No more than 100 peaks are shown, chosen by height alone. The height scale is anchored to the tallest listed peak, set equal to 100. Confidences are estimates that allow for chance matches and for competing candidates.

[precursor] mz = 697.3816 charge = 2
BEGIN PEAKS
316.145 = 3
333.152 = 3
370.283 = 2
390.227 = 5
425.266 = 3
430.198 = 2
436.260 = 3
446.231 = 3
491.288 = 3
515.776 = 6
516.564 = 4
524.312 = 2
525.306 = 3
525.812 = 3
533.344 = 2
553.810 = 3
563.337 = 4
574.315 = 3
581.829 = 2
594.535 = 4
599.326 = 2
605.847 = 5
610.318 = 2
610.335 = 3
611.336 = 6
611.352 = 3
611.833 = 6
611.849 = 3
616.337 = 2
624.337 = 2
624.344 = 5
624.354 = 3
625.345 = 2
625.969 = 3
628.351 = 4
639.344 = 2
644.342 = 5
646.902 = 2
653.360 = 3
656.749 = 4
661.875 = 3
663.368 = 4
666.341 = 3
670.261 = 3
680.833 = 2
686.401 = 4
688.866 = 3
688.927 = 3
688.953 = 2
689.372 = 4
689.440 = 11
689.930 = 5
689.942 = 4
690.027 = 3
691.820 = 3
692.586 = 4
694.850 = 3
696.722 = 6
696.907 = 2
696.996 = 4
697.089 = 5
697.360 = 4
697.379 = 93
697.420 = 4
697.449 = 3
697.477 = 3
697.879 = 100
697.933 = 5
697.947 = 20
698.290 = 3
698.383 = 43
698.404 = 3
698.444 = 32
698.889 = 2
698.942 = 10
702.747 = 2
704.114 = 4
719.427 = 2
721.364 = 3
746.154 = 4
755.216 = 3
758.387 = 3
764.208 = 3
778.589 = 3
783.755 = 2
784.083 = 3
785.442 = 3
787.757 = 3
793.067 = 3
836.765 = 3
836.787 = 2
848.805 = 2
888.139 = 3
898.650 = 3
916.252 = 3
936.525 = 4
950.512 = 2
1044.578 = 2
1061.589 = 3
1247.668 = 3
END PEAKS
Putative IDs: {"ATGDLAKKYLWQ": "90%"}
Mods: none
Formula: C65H100N16O18
Precursor mass error: +6.1 ppm
Intensity explained: 9%
Bond coverage: 7 of 11
Taxon: Mus musculus
Precursor neutral mass: 1392.749 Da
Fragment ions: y2 333.152 | y3 446.231 | y8++ 525.306 | y8++ iso1 525.812 | y9-NH3++ 574.315 | y10++ 611.336 | y10++ iso1 611.833 | b11++ 624.344 | b7-H2O 639.344 | prec-NH3++ 688.866 | prec-NH3++ iso1 689.372 | b8 785.442 | y7 936.525 | b10-NH3 1044.578 | b10 1061.589 | b11 1247.668

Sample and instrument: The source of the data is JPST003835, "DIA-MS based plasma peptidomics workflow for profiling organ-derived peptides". The sample derives from Mus musculus. Digestion enzyme: none used. These spectra were measured on timsTOF HT.